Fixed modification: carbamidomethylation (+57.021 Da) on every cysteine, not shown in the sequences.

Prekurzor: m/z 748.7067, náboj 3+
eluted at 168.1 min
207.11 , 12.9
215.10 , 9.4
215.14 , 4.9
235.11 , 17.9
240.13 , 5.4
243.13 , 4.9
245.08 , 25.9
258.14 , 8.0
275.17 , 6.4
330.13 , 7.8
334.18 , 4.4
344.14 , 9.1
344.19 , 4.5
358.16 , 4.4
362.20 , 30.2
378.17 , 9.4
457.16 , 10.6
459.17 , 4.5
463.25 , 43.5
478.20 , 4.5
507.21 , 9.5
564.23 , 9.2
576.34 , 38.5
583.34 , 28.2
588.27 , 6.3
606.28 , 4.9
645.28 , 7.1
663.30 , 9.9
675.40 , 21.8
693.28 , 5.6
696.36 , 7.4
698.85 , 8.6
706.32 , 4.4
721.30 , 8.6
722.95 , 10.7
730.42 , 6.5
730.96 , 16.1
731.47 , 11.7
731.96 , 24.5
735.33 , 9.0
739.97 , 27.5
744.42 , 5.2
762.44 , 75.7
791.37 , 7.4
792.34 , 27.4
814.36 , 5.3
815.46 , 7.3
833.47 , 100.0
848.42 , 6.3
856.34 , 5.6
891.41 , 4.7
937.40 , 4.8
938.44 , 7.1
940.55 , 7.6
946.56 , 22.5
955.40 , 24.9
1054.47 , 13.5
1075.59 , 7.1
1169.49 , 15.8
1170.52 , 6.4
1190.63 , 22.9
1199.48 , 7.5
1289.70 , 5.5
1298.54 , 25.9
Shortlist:
- YAVDDVQ(deam)YVDEIASVLTSQK, firm, 99%
Calculated monoisotopic mass: 2243.0845 Da
Matched intensity: 72%
Bonds covered: 16 of 19
Organism: Homo sapiens
Fragment ions:
m/z 275.17: y2
m/z 362.20: y3
m/z 463.25: y4
m/z 576.34: y5
m/z 675.40: y6
m/z 762.44: y7
m/z 833.47: y8
m/z 946.56: y9
m/z 1075.59: y10
m/z 1190.63: y11
m/z 1289.70: y12
m/z 235.11: b2
m/z 334.18: b3
m/z 564.23: b5
m/z 663.30: b6
m/z 792.34: b7
m/z 955.40: b8
m/z 1054.47: b9
m/z 1169.49: b10
m/z 1298.54: b11
m/z 258.14: y2-NH3
m/z 344.19: y3-H2O
m/z 744.42: y7-H2O
m/z 815.46: y8-H2O
m/z 645.28: b6-H2O
m/z 937.40: b8-H2O
m/z 207.11: a2
m/z 215.10: internal VD
m/z 215.14: internal LT
m/z 243.13: internal EI
m/z 245.08: internal DE
m/z 330.13: internal VDD
m/z 344.14: internal DVQ(deam)
m/z 358.16: internal DEI
m/z 378.17: internal YVD
m/z 459.17: internal DDVQ(deam)
m/z 507.21: internal DVQ(deam)Y

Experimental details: Source species: Homo sapiens. The proteins underwent trypsin digestion. MS2 fragmentation method: HCD.